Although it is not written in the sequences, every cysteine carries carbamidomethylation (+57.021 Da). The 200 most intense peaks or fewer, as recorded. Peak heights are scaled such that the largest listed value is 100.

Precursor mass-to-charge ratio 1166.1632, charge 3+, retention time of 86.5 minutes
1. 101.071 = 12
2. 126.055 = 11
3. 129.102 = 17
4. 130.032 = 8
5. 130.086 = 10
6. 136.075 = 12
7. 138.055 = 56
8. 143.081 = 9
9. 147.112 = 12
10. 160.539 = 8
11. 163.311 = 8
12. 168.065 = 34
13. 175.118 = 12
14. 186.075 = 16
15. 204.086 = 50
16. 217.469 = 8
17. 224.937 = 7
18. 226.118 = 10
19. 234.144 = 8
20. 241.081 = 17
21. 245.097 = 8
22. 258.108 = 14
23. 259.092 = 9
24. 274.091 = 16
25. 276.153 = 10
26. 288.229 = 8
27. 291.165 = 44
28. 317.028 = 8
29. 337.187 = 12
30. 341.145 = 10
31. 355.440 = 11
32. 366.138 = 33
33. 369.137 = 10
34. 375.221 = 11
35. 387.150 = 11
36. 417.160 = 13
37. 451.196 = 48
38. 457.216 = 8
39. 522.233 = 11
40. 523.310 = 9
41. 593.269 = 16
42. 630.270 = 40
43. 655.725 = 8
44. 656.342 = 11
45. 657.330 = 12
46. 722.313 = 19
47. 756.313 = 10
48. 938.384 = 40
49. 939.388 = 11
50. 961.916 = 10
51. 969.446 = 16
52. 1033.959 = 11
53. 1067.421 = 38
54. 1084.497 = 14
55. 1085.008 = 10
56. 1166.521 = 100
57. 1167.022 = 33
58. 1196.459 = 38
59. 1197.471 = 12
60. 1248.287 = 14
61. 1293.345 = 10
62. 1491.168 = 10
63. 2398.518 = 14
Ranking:
  AATEQEPLEGTEQTLDAEEEQEESEEAACGSK with an M+1 precursor	fairly confident, 90%
Modifications: only the fixed ones
Theoretical neutral mass: 3494.4639 Da
Cleavages seen: 13 of 31
Source protein: Activator of basal transcription 1 (ABT1, Q9ULW3)
Precursor neutral mass: 3495.468 Da (M+1 peak)
Residues whose order the peaks leave open: T3-E6, P7-E9, G10-Q21, S24-E25
Fragment matches:
m/z 451.196: y4
m/z 291.165: y3
m/z 938.384: y9
m/z 630.270: b6
m/z 1067.421: y10
m/z 1196.459: y11
m/z 722.313: y7
m/z 129.102: y1-H2O
m/z 593.269: y6
m/z 969.446: b9
m/z 417.160: int(EGTE)
m/z 147.112: y1
m/z 1197.471: y11 isotope
m/z 101.071: Imm-Q
m/z 939.388: y9 isotope
m/z 387.150: int(EQE)
m/z 522.233: y5
m/z 369.137: int(EQE-H2O)
m/z 226.118: b3-H2O
m/z 130.086: y1-NH3
m/z 143.081: b2
m/z 234.144: y2

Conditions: This one is from Homo sapiens. Sample details: method: strong cation exchange fractionation; extract: strong cation exchange peptide fraction; fraction: SCX fraction 2. The peptides result from digestion with trypsin. The fragmentation method was HCD.